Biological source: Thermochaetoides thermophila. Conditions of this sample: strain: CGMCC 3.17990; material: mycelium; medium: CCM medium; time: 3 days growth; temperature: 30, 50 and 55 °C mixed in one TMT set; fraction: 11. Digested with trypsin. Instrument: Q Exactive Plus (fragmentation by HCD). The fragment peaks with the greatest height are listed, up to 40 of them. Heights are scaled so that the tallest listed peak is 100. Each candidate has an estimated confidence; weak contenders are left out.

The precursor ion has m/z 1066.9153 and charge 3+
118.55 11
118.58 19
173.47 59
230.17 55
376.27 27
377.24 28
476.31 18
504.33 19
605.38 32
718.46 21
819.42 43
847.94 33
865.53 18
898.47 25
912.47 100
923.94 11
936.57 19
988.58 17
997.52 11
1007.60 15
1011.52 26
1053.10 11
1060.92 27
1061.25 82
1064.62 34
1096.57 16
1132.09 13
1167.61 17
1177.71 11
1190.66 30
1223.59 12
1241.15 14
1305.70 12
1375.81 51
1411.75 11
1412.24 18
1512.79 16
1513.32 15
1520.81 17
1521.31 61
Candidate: (+229.16)-FVNNDFQENK(+229.16)EPTIGAAFLTQK(+229.16) (99%)
Modified residues: a TMT 6/10/11-plex tag on the N-terminus, a TMT 6/10/11-plex tag on K10 and a TMT 6/10/11-plex tag on K22 | Calculated monoisotopic mass: 3197.7329 Da | Precursor mass error: -2.8 ppm | Backbone bonds with an ion: 16 of 21 | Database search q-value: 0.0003 | Protein match: Vacuolar protein sorting-associated protein 21-like protein (CTHT_0070620, G0SHN0) | Residues: 32-53 | Observed mass: 3197.724 Da
Assignments:
m/z 376.27: y1
m/z 504.33: y2
m/z 605.38: y3
m/z 718.46: y4
m/z 865.53: y5
m/z 936.57: y6
m/z 1007.60: y7
m/z 1064.62: y8
m/z 1177.71: y9
m/z 1375.81: y11
m/z 988.58: y14++
m/z 1053.10: y15++
m/z 1190.66: y17++
m/z 1411.75: y21++
m/z 377.24: b1
m/z 476.31: b2
m/z 819.42: b5
m/z 1223.59: b8
m/z 847.94: b10++
m/z 912.47: b11++
m/z 1011.52: b13++
m/z 1096.57: b15++
m/z 1132.09: b16++
m/z 1167.61: b17++
m/z 1412.24: b21++
m/z 1060.92: precursor-H2O+++
m/z 1061.25: precursor-NH3+++
m/z 230.17: whole tag